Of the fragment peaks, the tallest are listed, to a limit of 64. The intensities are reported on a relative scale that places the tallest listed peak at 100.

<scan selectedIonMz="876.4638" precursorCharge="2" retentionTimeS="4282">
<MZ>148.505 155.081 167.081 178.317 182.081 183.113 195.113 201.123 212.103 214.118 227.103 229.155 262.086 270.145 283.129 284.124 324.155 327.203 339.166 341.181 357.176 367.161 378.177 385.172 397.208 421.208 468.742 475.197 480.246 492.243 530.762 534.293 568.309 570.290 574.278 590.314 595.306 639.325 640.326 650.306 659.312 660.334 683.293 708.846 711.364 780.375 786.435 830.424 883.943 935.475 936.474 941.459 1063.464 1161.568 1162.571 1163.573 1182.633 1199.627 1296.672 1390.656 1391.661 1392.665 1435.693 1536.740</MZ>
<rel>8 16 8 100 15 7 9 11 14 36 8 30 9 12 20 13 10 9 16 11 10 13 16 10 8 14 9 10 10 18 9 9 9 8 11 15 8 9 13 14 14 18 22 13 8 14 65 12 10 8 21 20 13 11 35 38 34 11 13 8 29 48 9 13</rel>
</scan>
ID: VNIENPEGIPVKQDSL (confidence 0.90)
Precursor mass error: +1.7 ppm | Cleavages seen: 6 of 15 | Source protein: Complement C3 (C3, P01024) | Residues: 165-180 | Termini: one end was not made by the enzyme | Residues the ladder does not order: V1-N2, P6-I9, P10-V11, K12-L16
Peak annotations:
ion	m/z
y7	786.435
b2	214.118
y11	1182.633
int NIE-H2O	339.166
y5	590.314
y12-NH3++	640.326
int PEG	284.124
y12	1296.672
y2-H2O	201.123
int NIE	357.176
y10-H2O++	534.293
b3	327.203
int PVKQD	568.309
int PEGI	397.208
b5	570.290

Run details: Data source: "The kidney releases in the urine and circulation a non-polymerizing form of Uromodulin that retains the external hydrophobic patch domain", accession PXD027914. The biological source of the sample is Homo sapiens. Sample conditions: method: Orbitrap Fusion Lumos, chymotrypsin digest, EThcD. Proteolytic enzyme: chymotrypsin. Note that fragmentation was by HCD.